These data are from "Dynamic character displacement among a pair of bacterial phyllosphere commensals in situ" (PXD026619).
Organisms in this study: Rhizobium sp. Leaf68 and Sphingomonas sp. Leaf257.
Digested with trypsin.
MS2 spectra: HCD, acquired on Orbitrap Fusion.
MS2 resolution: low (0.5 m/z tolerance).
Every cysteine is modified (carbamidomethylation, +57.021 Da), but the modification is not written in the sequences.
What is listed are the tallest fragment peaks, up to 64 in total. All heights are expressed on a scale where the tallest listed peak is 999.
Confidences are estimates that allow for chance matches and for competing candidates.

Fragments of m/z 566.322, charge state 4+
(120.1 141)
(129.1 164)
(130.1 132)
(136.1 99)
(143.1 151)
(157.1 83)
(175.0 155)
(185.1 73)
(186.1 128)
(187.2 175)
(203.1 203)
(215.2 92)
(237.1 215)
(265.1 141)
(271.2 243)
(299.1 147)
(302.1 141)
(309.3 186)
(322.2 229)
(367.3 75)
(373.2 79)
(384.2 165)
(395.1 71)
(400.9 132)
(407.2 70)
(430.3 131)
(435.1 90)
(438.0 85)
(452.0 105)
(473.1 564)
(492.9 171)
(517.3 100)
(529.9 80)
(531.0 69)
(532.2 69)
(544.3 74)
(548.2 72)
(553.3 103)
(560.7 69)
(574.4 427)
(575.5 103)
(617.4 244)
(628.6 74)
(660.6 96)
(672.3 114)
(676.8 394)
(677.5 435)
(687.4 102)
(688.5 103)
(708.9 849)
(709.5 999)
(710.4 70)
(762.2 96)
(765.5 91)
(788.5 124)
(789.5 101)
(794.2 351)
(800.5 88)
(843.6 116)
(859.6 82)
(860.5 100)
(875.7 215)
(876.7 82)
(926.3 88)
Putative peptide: AGGLLTYGIPGFKLEKPVVM[Oxidation]R, 99%
PTMs: oxidation on M20; Calculated monoisotopic mass: 2261.2606 Da; Matched intensity: 44%; Cleavages seen: 15 of 20; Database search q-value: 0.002; Observed mass: 2261.259 Da; Order not fixed by the main ion series: A1-G2, G11-F12, K13-L14, P17-V19
Assignments: [(175.0, "y1+"), (322.2, "y2+"), (617.4, "y5+"), (309.3, "y5++"), (373.2, "y6++"), (438.0, "y7++"), (660.6, "y11++"), (708.9, "y12++"), (473.1, "y12+++"), (765.5, "y13++"), (794.2, "y14++"), (875.7, "y15++"), (926.3, "y16++"), (129.1, "b2+"), (186.1, "b3+"), (299.1, "b4+"), (367.3, "b8++"), (574.4, "b12++"), (157.1, "y1-H2O+"), (271.2, "a4+"), (120.1, "immonium F"), (136.1, "immonium Y")]